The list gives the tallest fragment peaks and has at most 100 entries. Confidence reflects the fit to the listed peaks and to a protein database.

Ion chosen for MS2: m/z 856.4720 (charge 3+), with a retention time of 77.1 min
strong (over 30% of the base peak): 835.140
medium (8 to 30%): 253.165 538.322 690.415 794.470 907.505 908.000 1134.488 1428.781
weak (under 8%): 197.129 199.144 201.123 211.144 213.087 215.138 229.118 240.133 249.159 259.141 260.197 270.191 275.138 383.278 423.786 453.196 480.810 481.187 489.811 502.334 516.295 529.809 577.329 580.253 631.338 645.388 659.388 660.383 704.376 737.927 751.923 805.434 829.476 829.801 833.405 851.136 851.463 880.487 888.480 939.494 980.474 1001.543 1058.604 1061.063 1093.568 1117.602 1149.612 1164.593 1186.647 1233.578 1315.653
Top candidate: LRIPPLRNDIEANIM[+15.9949]DLSTITR
Confidence: probable, 90%
PTMs: oxidation on M15
Intensity explained: 59%
Cleavages seen: 10 of 21
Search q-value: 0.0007
Source protein: Uncharacterized protein (DPMN_117771, A0A9D4JPL9)
Residues: 183-204
Residues the ladder does not order: L1-R2, P4-R7, I10-E11, A12-N13, I14-M15, S18-R22
Identified fragments:
253.17: b2-NH3
259.14: y2-NH3
270.19: b2
383.28: b3
423.79: b7++
480.81: b8++
529.81: b9-NH3++
538.32: b9++
577.33: y5
659.39: b11++
690.42: y6
751.92: b13++
805.43: y7
835.14: prec-CH4SO+++
888.48: y8-CH4SO
939.49: b16++
1058.60: b9-NH3
1117.60: y20-CH4SO++
1149.61: y20++
1186.65: y11-CH4SO

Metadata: Derived from Dreissena polymorpha. Cleaved with trypsin. Which instrument? Q Exactive HF.